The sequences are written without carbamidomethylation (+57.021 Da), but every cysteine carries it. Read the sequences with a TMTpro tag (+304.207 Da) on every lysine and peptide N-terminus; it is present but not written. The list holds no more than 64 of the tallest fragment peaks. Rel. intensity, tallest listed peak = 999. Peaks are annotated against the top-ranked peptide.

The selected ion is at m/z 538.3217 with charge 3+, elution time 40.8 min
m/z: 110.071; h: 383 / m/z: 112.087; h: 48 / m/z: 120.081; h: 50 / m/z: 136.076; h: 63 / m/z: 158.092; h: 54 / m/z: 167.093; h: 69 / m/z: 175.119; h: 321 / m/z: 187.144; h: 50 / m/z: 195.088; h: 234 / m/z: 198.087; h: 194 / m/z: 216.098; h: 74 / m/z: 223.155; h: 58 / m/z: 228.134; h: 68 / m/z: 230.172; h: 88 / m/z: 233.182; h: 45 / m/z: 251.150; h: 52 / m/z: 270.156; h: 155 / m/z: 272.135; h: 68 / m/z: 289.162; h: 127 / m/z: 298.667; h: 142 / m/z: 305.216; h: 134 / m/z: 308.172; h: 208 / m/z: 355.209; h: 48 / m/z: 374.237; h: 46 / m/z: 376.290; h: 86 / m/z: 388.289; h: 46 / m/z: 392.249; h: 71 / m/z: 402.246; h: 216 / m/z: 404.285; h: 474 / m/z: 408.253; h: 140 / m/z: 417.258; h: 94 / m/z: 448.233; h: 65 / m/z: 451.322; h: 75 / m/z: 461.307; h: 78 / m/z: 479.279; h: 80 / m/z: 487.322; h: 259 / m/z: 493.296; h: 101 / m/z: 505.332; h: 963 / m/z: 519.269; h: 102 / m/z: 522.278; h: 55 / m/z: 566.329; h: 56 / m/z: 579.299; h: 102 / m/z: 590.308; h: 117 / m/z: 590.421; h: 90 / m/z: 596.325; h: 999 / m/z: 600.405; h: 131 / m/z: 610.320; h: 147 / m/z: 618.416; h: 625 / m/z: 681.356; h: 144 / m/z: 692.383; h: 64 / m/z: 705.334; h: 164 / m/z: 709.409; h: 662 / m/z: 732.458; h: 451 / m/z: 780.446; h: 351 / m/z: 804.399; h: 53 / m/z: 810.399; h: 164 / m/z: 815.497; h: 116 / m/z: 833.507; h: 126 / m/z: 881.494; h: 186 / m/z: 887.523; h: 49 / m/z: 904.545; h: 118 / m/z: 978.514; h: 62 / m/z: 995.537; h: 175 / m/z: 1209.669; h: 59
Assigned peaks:
- 175.119: y1 +R
- 289.162: y2 +N
- 402.246: y3 +I
- 270.156: y4^2+ +H
- 596.325: y5 +G
- 298.667: y5^2+
- 709.409: y6 +I
- 355.209: y6^2+
- 780.446: y7 +A
- 881.494: y8 +T
- 995.537: y9 +N
- 1209.669: y11 +TI
- 404.285: b1 +V
- 505.332: b2 +T
- 618.416: b3 +I
- 732.458: b4 +N
- 833.507: b5 +T
- 904.545: b6 +A
- 158.092: y1-17
- 272.135: y2-17
- 522.278: y4-17
- 579.299: y5-17
- 692.383: y6-17
- 978.514: y9-17
- 487.322: b2-18
- 600.405: b3-18
- 815.497: b5-18
- 887.523: b6-17
- 376.290: a1
- 590.421: a3
- 167.093: int GH-28
- 195.088: int GH
- 198.087: int NT-18
- 216.098: int NT
- 223.155: int HI-28
- 228.134: int IN
- 251.150: int HI
- 308.172: int IGH
- 110.071: Imm-H
- 112.087: Imm-R-17
- 305.216: whole tag
Assignment: VTINTAIGHINR 99%
Chemical formula: C64[13C]7H122N20[15N]2O20
Precursor mass error: +3.2 ppm
Intensity explained: 81%
Bond coverage: 11 of 11
Source protein: Endoribonuclease Dicer (DICER1, Q9UPY3)
Protein positions: 625-636

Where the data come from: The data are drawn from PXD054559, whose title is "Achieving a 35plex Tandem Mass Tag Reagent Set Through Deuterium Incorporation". Derived from Homo sapiens. The sample: material: cells. Proteins were subjected to digestion with trypsin. Ion dissociation was performed by HCD.